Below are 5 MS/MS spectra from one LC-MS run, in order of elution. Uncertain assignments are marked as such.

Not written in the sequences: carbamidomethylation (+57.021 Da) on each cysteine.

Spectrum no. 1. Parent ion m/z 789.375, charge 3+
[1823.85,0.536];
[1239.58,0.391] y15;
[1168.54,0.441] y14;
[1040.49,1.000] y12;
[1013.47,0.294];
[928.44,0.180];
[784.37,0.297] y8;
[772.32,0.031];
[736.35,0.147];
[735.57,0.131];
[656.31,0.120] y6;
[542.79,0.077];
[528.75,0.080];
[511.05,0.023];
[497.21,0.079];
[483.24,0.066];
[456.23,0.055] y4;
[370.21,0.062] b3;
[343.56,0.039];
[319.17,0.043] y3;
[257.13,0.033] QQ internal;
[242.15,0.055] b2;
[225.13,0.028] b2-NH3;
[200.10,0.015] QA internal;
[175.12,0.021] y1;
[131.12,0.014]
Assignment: LQQATEQQEAAGAGAGAGAAEHGSR, probability 90%
Mods: none; Elemental formula: C94H152N34O38; Bonds covered: 10 of 24; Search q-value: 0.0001

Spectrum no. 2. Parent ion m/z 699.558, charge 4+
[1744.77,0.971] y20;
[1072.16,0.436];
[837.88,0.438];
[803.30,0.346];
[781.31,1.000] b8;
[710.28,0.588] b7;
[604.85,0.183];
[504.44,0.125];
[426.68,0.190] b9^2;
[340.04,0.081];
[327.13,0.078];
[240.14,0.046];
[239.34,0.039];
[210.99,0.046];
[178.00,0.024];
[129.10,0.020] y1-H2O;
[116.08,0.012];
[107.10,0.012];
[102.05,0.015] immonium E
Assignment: AHEDDAAAAAGAAGADADGGNKDGGAEGPASK, probability 60%; alternatively something else, probability 40%

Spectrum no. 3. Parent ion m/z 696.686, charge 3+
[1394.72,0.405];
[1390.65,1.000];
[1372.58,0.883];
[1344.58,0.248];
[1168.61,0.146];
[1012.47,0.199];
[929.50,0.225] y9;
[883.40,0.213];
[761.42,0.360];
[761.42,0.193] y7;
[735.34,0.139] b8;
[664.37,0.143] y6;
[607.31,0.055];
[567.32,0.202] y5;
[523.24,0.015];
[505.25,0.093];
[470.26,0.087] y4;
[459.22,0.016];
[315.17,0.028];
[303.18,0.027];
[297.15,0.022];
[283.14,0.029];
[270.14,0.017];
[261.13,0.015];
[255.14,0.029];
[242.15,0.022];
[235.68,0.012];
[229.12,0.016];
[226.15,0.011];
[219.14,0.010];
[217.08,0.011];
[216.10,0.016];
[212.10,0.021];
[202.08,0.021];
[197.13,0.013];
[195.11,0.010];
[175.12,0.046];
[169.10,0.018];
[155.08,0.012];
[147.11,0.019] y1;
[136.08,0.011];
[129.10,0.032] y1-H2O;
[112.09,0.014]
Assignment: SLTM(+15.99)ASGAAAPGGAPAPPPPPEK, probability 90%
Mods: oxidation on M4; Elemental formula: C91H146N24O30S; Bonds covered: 7 of 22; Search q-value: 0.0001

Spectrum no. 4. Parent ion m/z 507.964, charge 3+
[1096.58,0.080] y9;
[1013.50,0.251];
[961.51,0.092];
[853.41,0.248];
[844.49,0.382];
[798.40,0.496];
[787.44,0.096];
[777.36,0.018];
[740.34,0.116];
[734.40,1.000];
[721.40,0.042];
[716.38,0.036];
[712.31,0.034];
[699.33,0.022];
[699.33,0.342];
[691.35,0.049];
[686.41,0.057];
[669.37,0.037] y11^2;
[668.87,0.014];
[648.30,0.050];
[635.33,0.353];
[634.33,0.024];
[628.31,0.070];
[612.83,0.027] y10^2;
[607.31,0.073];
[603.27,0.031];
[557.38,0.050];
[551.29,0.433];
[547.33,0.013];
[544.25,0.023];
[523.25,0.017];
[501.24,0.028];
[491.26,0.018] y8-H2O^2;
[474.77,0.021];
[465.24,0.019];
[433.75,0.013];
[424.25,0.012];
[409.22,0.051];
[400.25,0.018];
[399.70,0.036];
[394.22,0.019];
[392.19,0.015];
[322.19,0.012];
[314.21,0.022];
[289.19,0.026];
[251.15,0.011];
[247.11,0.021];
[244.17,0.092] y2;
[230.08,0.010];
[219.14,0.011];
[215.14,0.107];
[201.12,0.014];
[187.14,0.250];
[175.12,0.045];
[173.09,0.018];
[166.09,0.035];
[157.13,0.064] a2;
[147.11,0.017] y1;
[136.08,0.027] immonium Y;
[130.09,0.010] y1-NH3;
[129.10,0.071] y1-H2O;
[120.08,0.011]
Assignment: AIIKPQYVDHIPK, probability 55%; alternatively something else, probability 45%

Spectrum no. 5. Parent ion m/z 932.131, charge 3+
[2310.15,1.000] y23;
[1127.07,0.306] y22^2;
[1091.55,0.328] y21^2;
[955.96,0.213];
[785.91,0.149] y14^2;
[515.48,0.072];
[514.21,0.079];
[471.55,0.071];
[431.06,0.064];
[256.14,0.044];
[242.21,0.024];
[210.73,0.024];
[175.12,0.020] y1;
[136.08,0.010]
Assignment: GGSPWGAGTLAGPDGSRQPSEVELEALR, probability 60%; alternatively something else, probability 40%

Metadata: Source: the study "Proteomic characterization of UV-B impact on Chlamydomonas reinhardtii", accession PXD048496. The material is from Chlamydomonas reinhardtii. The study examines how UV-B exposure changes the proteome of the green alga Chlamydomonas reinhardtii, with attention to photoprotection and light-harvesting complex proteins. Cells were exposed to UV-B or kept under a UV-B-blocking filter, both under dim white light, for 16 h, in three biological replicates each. Sample conditions: material: cells, membrane-enriched pellet; treatment: control (UV-B blocked); time: 16 h; medium: High Salt Medium. Peptides were generated by digestion with trypsin. MS instrument: Q Exactive HF.